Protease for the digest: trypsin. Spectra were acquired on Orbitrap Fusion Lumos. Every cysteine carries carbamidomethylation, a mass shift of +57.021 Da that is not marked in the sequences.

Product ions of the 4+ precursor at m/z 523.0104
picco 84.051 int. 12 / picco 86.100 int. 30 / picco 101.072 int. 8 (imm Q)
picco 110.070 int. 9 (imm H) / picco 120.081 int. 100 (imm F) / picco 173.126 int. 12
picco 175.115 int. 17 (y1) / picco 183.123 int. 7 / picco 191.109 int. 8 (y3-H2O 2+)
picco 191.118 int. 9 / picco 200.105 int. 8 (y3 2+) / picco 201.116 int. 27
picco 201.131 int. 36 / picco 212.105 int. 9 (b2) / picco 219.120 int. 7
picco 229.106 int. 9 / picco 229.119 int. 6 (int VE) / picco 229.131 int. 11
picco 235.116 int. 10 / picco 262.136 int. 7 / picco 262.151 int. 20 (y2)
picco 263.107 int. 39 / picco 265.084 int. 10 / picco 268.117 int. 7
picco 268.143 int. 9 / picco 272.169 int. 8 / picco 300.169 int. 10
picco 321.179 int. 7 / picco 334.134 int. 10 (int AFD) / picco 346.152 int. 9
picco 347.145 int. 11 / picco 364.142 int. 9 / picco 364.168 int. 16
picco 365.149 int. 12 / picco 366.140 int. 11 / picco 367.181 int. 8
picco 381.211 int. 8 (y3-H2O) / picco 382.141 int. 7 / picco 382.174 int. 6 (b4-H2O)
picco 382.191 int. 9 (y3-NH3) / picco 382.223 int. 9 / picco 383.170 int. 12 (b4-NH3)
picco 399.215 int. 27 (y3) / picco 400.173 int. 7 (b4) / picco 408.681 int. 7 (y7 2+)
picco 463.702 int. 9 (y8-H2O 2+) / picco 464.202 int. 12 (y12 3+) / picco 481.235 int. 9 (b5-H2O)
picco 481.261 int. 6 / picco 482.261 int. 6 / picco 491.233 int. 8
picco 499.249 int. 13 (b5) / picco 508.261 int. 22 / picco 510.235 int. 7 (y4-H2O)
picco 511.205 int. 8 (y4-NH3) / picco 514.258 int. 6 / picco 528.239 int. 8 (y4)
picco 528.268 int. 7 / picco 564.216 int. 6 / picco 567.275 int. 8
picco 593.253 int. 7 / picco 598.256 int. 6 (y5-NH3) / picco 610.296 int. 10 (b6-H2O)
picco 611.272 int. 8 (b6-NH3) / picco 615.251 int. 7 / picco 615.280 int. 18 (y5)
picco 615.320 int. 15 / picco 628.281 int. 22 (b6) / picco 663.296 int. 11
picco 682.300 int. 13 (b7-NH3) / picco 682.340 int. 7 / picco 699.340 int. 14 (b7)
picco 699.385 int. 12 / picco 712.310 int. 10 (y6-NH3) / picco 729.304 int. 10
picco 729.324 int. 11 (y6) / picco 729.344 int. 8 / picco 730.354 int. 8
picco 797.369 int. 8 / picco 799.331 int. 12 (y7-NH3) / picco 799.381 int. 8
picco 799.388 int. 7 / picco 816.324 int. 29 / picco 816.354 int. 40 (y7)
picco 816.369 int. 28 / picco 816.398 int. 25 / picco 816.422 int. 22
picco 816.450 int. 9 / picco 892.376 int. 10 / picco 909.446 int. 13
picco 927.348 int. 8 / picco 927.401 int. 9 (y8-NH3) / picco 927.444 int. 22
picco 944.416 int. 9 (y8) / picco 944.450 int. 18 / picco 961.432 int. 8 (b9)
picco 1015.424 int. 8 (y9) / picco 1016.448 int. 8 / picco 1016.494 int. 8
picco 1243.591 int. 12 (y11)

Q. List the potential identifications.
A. NPSTVEAFDLAQSNSEHSR
Estimated confidence: 0.99

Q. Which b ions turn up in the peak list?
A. b2, b4, b5, b6, b7 and b9.

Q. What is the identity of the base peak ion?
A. The signal at m/z 120.081 is annotated imm F: the immonium ion of phenylalanine.

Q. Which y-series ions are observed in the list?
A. y1, y2, y3, y4, y5, y6, y7, y8, y9, y11 and y12.

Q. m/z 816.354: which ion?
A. The peak at m/z 816.354 is the ion y7, which here means the last 7 residues (SNSEHSR), charge 1+.